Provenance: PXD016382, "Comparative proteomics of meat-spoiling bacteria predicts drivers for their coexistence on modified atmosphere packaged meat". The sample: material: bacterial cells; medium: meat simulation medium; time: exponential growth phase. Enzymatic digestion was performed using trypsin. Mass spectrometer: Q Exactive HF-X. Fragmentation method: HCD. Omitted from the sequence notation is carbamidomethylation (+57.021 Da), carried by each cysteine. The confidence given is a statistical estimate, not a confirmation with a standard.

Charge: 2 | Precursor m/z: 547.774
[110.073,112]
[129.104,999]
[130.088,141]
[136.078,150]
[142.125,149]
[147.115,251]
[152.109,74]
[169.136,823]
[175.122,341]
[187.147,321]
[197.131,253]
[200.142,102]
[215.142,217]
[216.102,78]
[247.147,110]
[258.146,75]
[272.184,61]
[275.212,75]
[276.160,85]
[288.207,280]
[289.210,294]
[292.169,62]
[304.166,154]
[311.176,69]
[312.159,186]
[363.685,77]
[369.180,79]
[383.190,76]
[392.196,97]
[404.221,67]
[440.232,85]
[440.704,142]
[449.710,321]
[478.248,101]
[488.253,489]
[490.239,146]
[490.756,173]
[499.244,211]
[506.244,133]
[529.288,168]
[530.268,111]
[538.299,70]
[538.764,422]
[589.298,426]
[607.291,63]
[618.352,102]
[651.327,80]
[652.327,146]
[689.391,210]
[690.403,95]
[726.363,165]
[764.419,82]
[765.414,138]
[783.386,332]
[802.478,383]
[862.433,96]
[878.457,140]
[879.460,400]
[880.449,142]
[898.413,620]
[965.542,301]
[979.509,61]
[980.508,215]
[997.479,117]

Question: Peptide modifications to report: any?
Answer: No modifications to list.

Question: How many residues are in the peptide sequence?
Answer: It contains 10 residues.

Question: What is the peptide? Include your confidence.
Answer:
1) PVDGHTPSER, probability 99%

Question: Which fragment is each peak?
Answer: 110.073 imm(H) | 169.136 a2 | 175.122 y1 | 197.131 b2 | 304.166 y2 | 312.159 b3 | 363.685 y6 2+ | 369.180 b4 | 383.190 y7-H2O 2+ | 392.196 y7 2+ | 440.704 y8-H2O 2+ | 449.710 y8 2+ | 478.248 a5 | 488.253 y4 | 490.239 y9-H2O 2+ | 499.244 y9 2+ | 506.244 b5 | 538.764 p-H2O 2+ | 589.298 y5 | 607.291 b6 | 726.363 y6 | 783.386 y7 | 898.413 y8 | 997.479 y9